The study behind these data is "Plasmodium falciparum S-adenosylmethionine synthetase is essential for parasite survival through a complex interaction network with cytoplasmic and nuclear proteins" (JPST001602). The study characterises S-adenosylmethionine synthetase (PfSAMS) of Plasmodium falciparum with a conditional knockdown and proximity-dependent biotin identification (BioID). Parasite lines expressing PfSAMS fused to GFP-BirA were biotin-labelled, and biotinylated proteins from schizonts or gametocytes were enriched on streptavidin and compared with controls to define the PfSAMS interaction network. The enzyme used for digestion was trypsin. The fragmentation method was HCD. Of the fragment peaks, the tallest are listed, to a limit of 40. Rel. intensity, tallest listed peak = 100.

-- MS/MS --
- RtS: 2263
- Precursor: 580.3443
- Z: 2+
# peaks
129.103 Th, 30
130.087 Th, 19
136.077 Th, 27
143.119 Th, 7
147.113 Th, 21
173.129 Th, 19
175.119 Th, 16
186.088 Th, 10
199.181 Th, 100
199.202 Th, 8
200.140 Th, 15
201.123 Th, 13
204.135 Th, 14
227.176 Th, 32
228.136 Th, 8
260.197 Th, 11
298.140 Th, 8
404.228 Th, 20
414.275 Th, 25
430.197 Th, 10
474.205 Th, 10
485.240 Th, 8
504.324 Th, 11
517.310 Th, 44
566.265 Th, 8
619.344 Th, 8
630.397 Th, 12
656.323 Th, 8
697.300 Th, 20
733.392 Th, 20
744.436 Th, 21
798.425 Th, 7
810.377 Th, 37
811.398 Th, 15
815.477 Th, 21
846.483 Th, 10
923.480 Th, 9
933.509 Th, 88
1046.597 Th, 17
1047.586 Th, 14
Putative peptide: ILSINDMLLK, 0.99
Chemical formula: C52H94N12O15S; Precursor mass error: +5.0 ppm; Bonds covered: 8 of 9; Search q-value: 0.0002; Observed mass: 1158.674 Da; Order not fixed by the main ion series: M7-L8
Fragment ions:
y1-H2O: 129.103
y1-NH3: 130.087
y1: 147.113
internal LS-CO: 173.129
a2: 199.181
internal IN-CO: 200.140
internal LS: 201.123
b2: 227.176
internal IN: 228.136
y2: 260.197
internal SIND: 430.197
internal INDM: 474.205
y4: 504.324
y5: 619.344
y6: 733.392
y7: 846.483
y8: 933.509
y9: 1046.597